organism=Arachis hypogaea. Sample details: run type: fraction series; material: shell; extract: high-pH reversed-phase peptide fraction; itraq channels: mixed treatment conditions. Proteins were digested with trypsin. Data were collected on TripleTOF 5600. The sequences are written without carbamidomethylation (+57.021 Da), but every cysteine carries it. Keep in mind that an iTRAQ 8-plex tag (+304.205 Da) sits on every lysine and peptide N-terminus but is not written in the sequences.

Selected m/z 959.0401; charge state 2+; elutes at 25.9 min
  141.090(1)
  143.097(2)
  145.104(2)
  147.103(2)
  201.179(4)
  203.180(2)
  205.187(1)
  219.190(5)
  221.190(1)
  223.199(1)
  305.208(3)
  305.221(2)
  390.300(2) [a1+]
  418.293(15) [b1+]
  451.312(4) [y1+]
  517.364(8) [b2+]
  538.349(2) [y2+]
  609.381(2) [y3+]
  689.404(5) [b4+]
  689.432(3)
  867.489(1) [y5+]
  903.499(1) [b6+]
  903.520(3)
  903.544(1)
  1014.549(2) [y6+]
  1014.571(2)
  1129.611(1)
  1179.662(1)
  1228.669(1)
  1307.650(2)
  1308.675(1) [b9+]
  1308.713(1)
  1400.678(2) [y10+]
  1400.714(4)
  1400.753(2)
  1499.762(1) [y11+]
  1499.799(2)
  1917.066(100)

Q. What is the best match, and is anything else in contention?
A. LVGDVDFEEASK, 0.99

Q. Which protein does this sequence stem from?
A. Uncharacterized protein (Ahy_B06g080530, A0A444YI88), residues 348 to 359; number of other genes with the same peptide: 1.

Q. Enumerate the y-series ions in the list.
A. y1, y2, y3, y5, y6, y10 and y11.